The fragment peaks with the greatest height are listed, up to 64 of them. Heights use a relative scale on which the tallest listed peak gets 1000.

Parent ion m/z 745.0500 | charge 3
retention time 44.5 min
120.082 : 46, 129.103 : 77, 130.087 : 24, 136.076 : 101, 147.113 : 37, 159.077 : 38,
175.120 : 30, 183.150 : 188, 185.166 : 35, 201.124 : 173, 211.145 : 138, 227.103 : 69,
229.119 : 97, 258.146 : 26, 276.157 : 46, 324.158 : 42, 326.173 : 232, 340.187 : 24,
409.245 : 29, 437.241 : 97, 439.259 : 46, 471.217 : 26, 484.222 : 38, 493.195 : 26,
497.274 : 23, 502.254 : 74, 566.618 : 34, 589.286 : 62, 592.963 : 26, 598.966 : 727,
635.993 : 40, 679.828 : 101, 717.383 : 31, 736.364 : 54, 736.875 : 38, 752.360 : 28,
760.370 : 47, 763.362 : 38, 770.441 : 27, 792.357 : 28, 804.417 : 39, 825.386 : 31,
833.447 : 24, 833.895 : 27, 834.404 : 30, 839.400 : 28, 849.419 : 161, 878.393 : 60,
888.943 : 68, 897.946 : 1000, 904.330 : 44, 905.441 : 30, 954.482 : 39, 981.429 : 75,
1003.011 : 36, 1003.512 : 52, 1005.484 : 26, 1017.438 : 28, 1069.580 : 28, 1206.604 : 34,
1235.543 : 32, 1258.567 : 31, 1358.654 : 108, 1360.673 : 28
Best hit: DLPLPPELPGGDDLSKSPEEK 99%
Mods: none
Formula: C98H157N23O36
Explained intensity: 61%
Protein match: Cyclin-dependent kinase 13 (CDK13, Q14004)
Protein positions: 648-668
Species: Homo sapiens
Annotation:
* 129.103 = y1-H2O
* 130.087 = y1-NH3
* 147.113 = y1
* 183.150 = LP-CO internal
* 201.124 = a2
* 211.145 = LP internal
* 227.103 = PE internal
* 229.119 = b2
* 258.146 = y2-H2O
* 276.157 = y2
* 324.158 = PPE internal
* 326.173 = b3
* 340.187 = PEL internal
* 437.241 = LPPE internal
* 439.259 = b4
* 502.254 = y4
* 589.286 = y5
* 679.828 = y13++
* 717.383 = y6
* 736.364 = y14++
* 804.417 = y7
* 849.419 = y16++
* 888.943 = y17-H2O++
* 897.946 = y17++
* 954.482 = y18++
* 1003.011 = y19++
* 1003.512 = y19++ isotope
* 1358.654 = y13

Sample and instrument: Organism: Homo sapiens. Method used for fragmentation: HCD.